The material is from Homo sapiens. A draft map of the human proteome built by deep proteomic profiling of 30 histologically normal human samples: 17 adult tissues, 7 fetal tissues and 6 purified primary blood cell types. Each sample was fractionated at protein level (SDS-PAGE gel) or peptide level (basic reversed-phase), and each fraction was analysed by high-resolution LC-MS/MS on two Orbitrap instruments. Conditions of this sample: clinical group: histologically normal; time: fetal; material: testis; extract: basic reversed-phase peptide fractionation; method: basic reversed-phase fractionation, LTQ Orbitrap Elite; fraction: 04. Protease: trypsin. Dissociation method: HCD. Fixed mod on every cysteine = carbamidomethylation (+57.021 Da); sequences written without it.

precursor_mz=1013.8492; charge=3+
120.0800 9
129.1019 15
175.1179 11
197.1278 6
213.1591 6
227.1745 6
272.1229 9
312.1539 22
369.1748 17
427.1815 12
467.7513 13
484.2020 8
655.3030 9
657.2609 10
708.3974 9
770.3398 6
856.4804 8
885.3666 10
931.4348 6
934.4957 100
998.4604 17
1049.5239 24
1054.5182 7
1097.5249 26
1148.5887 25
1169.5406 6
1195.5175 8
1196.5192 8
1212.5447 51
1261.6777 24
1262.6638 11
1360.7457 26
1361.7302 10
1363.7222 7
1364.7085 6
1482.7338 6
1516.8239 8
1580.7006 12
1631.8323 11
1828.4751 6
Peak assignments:
120.0800 → imm. F
175.1179 → y(1)
197.1278 → internal PV
213.1591 → internal LV
272.1229 → internal VDG
312.1539 → internal VDP
369.1748 → internal PVDG
427.1815 → internal DPVD
467.7513 → y(7)++
655.3030 → b(11)++
657.2609 → b(5)
708.3974 → y(5)
770.3398 → b(6)
885.3666 → b(7)
934.4957 → y(7)
998.4604 → b(8)
1049.5239 → y(8)
1097.5249 → b(9)
1148.5887 → y(9)
1212.5447 → b(10)
1261.6777 → y(10)
1360.7457 → y(11)
1516.8239 → y(13)
1580.7006 → b(14)
1631.8323 → y(14)
Peptide call: [+43.0058]-DFVDHIDLVDPVDGVVLVDPEYLKER
Confidence in the match: 99%
Mods: carbamylation on the N-terminus
Elemental formula: C137H211N33O45
Theoretical neutral mass: 3038.5237 Da
Precursor error: +0.7 ppm
Bonds covered: 17 of 25
Protein match: Beta-arrestin-1 (ARRB1, P49407)
Precursor neutral mass: 3038.526 Da
Stretches of unproven order: D1-H5, P20-E21, Y22-E25